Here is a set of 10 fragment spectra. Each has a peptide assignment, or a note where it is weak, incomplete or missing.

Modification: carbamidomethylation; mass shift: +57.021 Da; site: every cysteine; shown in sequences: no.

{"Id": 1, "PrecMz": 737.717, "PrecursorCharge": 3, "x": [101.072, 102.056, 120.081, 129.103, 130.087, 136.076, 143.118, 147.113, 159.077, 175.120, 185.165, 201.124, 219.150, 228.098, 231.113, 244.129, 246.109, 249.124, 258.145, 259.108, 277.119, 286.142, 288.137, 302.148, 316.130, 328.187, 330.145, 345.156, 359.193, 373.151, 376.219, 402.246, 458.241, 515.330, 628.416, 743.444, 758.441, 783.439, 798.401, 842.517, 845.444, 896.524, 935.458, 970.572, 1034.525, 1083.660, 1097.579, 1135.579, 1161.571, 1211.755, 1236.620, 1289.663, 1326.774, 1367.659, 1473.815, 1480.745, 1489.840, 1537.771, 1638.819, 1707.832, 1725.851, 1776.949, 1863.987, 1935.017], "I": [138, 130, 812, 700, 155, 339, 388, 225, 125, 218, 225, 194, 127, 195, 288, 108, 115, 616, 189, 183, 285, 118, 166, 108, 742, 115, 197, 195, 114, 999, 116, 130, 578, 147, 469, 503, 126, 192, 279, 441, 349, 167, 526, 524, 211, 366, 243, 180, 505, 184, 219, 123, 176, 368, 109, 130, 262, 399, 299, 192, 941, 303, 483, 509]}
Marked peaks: 101.072 = immonium Q; 102.056 = a1; 120.081 = immonium F; 136.076 = immonium Y; 175.120 = y1; 228.098 = int. ASS-H2O; 246.109 = int. ASS; 249.124 = a2; 259.108 = b2-H2O; 277.119 = b2; 328.187 = int. VDL; 330.145 = b3-H2O; 402.246 = y3; 515.330 = y4; 628.416 = y5; 743.444 = y6; 842.517 = y7; 970.572 = y8; 1083.660 = y9; 1211.755 = y10; 1326.774 = y11; 1489.840 = y12; 1776.949 = y15; 1863.987 = y16; 1935.017 = y17
ID: EFASSAEYDKLQVDLLNLR - 99%

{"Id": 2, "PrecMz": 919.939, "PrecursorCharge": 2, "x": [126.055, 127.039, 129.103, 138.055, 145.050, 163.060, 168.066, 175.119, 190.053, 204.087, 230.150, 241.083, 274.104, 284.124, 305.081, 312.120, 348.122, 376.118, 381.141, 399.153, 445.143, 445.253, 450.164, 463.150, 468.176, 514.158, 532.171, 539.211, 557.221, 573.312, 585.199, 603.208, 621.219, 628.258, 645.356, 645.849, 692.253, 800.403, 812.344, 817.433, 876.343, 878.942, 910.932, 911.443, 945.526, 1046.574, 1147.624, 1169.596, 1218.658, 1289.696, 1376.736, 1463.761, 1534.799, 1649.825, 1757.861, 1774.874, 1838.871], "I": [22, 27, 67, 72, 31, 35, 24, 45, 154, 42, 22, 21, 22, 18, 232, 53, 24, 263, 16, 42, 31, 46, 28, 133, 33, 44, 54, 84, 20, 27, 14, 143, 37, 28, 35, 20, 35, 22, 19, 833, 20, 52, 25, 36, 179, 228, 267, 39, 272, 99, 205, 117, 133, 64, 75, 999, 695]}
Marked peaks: 175.119 = y1; 190.053 = b1; 230.150 = int. TK; 241.083 = b2-CH4SO; 274.104 = int. DAS; 305.081 = b2; 312.120 = b3-CH4SO; 348.122 = a3; 376.118 = b3; 399.153 = b4-CH4SO; 445.143 = b4-H2O; 445.253 = y4; 463.150 = b4; 532.171 = b5-H2O; 557.221 = b6-CH4SO; 573.312 = y5; 603.208 = b6-H2O; 621.219 = b6; 628.258 = b7-CH4SO; 645.356 = y12++; 692.253 = b7; 800.403 = y7-NH3; 817.433 = y7; 876.343 = b9-H2O; 910.932 = parent-H2O++; 945.526 = y8; 1046.574 = y9; 1147.624 = y10; 1218.658 = y11; 1289.696 = y12; 1376.736 = y13; 1463.761 = y14; 1534.799 = y15; 1649.825 = y16; 1838.871 = parent
ID: (+42.01)-M(+15.99)DASSAATTKPFQGNVR - 99%

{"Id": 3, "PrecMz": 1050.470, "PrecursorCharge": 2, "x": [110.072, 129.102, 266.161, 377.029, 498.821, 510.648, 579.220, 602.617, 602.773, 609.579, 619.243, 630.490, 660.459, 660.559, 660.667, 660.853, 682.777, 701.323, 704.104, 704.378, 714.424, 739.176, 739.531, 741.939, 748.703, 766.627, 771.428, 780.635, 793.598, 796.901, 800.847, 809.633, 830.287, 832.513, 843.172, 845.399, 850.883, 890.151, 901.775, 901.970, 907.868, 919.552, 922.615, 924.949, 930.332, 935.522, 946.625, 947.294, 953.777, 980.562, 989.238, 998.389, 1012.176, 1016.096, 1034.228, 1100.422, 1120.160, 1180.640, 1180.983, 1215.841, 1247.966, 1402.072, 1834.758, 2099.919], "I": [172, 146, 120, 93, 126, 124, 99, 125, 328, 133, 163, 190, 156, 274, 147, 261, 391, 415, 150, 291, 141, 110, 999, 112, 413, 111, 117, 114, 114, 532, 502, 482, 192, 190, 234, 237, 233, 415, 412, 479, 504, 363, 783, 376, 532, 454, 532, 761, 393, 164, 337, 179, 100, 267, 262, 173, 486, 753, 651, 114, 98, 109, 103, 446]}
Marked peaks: 110.072 = immonium H; 129.102 = y1-H2O; 266.161 = b2; 1834.758 = y17
ID: HKPAESQQQAAETEGSCNK - 60%; else something else - 40%

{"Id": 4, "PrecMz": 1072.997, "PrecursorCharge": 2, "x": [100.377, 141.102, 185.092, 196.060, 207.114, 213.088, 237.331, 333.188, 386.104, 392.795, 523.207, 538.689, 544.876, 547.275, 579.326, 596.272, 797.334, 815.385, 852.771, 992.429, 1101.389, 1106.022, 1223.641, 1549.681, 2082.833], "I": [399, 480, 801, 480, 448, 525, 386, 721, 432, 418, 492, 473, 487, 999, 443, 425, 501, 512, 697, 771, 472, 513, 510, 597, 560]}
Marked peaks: 185.092 = a2; 213.088 = b2; 333.188 = y2; 596.272 = b6; 797.334 = b9
ID: DPPANTSGGPVNESDLFNWK - 60%; else something else - 40%

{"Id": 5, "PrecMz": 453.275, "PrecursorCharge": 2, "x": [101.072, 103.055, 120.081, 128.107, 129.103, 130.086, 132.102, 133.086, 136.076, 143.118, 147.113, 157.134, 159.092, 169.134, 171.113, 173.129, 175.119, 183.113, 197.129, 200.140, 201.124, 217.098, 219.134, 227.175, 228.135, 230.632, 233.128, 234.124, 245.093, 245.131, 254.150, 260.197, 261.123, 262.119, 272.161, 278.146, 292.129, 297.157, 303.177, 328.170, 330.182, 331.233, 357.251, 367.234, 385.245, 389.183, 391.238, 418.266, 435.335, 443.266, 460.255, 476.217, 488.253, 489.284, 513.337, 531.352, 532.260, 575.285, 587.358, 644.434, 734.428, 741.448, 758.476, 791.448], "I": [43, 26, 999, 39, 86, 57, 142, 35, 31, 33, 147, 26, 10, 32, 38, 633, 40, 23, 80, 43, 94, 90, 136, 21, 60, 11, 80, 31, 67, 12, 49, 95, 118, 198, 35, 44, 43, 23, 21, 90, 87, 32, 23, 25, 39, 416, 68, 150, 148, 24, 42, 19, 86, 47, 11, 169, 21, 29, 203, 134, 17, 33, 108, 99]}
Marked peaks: 120.081 = immonium F; 129.103 = y1-H2O; 130.086 = y1-NH3; 147.113 = y1; 201.124 = y4-NH3++; 234.124 = a2; 245.093 = b2-NH3; 254.150 = int. LSA-H2O; 260.197 = y2; 262.119 = b2; 272.161 = int. LSA; 331.233 = y3; 385.245 = int. ILSA; 418.266 = y4; 513.337 = y5-H2O; 531.352 = y5; 644.434 = y6; 741.448 = y7-NH3; 758.476 = y7
ID: FNILSAIK - 99%

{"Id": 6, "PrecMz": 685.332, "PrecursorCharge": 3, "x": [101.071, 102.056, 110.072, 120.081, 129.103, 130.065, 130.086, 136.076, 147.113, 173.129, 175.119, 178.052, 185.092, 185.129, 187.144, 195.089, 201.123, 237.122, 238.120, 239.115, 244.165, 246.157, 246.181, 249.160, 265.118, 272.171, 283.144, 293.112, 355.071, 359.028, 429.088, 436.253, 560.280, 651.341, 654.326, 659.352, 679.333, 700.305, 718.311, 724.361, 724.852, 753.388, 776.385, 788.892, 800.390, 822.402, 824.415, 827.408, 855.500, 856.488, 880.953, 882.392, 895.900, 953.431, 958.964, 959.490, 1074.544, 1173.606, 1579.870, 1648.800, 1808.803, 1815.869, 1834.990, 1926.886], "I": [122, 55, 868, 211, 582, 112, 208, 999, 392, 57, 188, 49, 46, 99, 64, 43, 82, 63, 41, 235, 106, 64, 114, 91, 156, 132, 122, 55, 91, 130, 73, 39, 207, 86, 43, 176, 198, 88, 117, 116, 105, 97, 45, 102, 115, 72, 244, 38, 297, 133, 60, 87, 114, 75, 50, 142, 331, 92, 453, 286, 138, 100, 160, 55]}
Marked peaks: 101.071 = immonium Q; 102.056 = immonium E; 110.072 = immonium H; 129.103 = y1-H2O; 130.086 = y1-NH3; 136.076 = immonium Y; 147.113 = y1; 237.122 = int. TY-CO; 239.115 = b2; 246.181 = y2; 265.118 = int. TY; 679.333 = parent-H2O+++; 700.305 = b6-H2O; 718.311 = b6; 724.361 = y12-NH3++; 776.385 = y13++; 895.900 = b15-H2O++; 958.964 = y16++; 1074.544 = y9; 1173.606 = y10; 1808.803 = b15; 1815.869 = y15
ID: HTYTSQYVDEAVREEVK - 99%

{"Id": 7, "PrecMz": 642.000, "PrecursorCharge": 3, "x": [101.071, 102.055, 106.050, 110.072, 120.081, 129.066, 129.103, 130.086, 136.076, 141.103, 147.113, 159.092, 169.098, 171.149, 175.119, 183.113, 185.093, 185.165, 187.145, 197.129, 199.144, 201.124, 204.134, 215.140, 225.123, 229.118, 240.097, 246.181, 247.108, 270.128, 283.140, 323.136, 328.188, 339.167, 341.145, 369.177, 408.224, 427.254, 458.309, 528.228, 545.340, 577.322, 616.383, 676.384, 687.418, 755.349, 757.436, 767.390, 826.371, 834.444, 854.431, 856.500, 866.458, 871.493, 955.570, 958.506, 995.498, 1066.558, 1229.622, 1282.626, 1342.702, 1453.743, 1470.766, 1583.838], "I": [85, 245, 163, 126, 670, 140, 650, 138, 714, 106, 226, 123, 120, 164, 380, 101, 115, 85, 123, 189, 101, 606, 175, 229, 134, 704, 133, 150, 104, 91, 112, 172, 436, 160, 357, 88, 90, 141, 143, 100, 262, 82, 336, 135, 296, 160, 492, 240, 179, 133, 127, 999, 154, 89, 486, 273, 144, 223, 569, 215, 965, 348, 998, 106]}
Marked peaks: 101.071 = immonium Q; 136.076 = immonium Y; 175.119 = y1; 240.097 = b2; 323.136 = b3-H2O; 341.145 = b3; 676.384 = y6-NH3; 834.444 = y14-NH3++; 1066.558 = y9; 1229.622 = y10; 1342.702 = y11; 1453.743 = y12-NH3; 1470.766 = y12; 1583.838 = y13
ID: (-17.03)-QQTLQLYMNQPAPPRR - 90%

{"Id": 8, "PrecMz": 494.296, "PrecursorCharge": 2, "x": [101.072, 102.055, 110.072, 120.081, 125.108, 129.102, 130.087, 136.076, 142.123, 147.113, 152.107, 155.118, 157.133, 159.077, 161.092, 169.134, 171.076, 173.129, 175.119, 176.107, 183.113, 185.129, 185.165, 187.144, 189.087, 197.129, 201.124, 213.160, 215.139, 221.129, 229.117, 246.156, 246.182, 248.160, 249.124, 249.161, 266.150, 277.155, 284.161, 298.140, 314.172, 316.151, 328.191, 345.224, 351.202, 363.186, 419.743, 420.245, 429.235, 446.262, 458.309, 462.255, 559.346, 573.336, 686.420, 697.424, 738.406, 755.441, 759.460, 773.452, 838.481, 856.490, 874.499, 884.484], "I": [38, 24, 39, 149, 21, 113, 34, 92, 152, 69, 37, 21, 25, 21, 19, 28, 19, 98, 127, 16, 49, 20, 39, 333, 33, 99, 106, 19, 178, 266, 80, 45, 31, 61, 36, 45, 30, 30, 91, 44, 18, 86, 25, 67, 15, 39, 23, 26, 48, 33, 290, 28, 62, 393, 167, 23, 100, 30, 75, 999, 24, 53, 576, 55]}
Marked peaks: 161.092 = int. TS-CO; 171.076 = int. TS-H2O; 173.129 = int. SL-CO; 175.119 = y1; 183.113 = int. SL-H2O; 185.165 = int. LV-CO; 187.144 = a2; 189.087 = int. TS; 197.129 = b2-H2O; 201.124 = int. SL; 213.160 = int. LV; 215.139 = b2; 229.117 = int. LD; 246.156 = y2; 284.161 = b3-H2O; 298.140 = int. SLD-H2O; 316.151 = int. SLD; 345.224 = y3; 429.235 = int. SLDL; 458.309 = y4; 573.336 = y5; 686.420 = y6; 755.441 = y7-H2O; 773.452 = y7; 856.490 = y8-H2O; 874.499 = y8
ID: ITSLDLVAR - 99%

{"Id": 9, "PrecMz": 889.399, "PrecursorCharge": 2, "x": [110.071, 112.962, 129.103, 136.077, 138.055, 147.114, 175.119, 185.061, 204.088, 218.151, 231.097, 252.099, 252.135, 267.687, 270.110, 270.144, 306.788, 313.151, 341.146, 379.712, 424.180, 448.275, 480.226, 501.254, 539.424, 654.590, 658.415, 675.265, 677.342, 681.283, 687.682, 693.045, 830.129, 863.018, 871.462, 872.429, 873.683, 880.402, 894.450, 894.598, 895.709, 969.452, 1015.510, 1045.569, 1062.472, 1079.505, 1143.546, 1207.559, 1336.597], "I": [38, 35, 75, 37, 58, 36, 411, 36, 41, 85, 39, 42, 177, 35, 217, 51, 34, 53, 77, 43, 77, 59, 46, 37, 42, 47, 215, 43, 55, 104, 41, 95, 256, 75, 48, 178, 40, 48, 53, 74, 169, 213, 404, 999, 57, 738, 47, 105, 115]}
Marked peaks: 129.103 = y1-H2O; 147.114 = y1; 218.151 = y2; 252.099 = b3-H2O; 252.135 = int. PAT-H2O; 270.110 = b3; 270.144 = int. PAT; 313.151 = a4; 341.146 = b4; 424.180 = b5-H2O; 681.283 = b8-H2O; 880.402 = parent-H2O++; 1015.510 = y10-CH4SO; 1062.472 = y10-NH3; 1079.505 = y10; 1207.559 = y12; 1336.597 = y13
ID: DGPATEGAPSTM(+15.99)NTVDAK - 90%

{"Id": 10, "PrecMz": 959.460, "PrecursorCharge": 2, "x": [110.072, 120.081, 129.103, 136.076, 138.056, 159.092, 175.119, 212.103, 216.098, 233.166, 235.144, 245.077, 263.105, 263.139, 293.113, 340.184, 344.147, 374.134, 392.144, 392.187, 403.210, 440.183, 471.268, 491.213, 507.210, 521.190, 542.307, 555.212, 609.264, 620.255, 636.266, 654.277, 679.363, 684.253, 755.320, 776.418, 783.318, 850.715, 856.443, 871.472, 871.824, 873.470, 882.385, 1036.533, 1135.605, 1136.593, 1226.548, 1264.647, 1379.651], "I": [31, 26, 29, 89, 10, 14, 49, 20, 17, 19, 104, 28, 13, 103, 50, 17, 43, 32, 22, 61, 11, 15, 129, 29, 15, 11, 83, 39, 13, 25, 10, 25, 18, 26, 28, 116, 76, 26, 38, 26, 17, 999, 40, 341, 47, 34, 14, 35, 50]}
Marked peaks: 110.072 = immonium H; 120.081 = immonium F; 136.076 = immonium Y; 175.119 = y1; 235.144 = a2; 245.077 = int. DE; 263.105 = int. FD; 263.139 = b2; 293.113 = int. YE; 344.147 = int. DEV; 374.134 = int. EFD-H2O; 392.144 = int. EFD; 392.187 = b3; 403.210 = int. PPHA; 440.183 = int. YEF; 471.268 = y4; 491.213 = int. FDEV; 507.210 = int. DEVY; 521.190 = int. EFDE; 542.307 = y5; 555.212 = int. YEFD; 636.266 = b5-H2O; 654.277 = b5; 679.363 = y6; 776.418 = y7; 783.318 = b6; 856.443 = y8-NH3; 873.470 = y8; 882.385 = b7; 1036.533 = y9; 1135.605 = y10; 1264.647 = y11
ID: VYEFDEVYPPHAPQAR - 99%

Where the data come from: Source organism: Trypanosoma brucei. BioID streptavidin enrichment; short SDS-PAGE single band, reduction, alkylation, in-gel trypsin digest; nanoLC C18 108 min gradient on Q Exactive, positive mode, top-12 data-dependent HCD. Proteins were subjected to digestion with trypsin. The mass spectrometer used for acquisition was Q Exactive. Note that fragments of known charge are reported as if singly charged.